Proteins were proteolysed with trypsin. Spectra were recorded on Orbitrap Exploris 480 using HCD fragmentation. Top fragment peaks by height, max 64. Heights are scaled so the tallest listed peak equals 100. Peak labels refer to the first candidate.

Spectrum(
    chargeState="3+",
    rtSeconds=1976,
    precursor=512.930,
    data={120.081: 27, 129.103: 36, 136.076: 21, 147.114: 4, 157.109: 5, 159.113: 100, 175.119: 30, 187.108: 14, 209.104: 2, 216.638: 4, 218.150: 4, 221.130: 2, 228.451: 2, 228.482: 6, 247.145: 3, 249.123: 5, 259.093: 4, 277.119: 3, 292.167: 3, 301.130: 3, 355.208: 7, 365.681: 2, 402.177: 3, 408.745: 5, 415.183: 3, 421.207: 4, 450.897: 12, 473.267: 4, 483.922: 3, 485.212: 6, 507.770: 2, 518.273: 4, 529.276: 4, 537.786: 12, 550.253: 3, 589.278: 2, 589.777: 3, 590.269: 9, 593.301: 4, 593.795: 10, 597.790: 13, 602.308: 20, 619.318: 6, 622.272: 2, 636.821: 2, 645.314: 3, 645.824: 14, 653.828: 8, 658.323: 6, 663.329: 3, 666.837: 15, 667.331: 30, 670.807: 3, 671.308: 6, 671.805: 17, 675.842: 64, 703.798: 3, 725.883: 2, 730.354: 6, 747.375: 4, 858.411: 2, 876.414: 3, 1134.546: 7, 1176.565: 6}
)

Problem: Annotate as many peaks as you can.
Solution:
159.11  a2
675.84  y10^2
667.33  y10-NH3^2
175.12  y1
120.08  F immonium
602.31  y9^2
666.84  y10-H2O^2
187.11  b2
450.90  y10^3
537.79  y8^2
593.80  y9-NH3^2
408.75  y6^2
249.12  FE-CO internal
157.11  y1-H2O
529.28  y8-NH3^2
216.64  y3^2
593.30  y9-H2O^2
259.09  EE internal
473.27  y7^2
277.12  FE internal
483.92  y11^3
247.15  VF internal

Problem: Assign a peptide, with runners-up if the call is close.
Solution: SVFEEEVRETRR
Certainty: confident, 99%